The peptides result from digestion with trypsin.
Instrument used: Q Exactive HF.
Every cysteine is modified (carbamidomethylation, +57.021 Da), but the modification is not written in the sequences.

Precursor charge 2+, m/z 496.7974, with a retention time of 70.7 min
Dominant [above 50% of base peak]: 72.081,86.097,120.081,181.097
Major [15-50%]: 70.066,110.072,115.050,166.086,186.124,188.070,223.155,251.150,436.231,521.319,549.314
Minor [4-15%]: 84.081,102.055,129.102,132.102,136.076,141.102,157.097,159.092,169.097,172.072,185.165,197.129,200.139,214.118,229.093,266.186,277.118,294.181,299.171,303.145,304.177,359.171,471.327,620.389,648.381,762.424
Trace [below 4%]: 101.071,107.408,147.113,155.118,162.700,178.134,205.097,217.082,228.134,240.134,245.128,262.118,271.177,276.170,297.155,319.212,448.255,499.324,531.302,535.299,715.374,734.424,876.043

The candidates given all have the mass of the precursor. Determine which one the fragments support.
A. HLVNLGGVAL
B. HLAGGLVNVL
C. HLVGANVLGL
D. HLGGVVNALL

Option: B; peptide: HLAGGLVNVL. The counts of b and y ions that match are 2 for A, 6 for B, 2 for C and 2 for D.

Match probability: 0.99
Interpreted peaks: y1 +L at 132.102, b2 +HL at 251.150, b5 +AGG at 436.231, b6 +L at 549.314, b7 +V at 648.381, b8 +N at 762.424, b3-H2O at 304.177, b6-H2O at 531.302, a2 at 223.155, a6 at 521.319, a7 at 620.389, int(GG) at 115.050, int(VN-CO) at 186.124, int(VN) at 214.118, int(GGL) at 228.134, int(LAGG) at 299.171, imm V at 72.081, imm L/I at 86.097, imm H at 110.072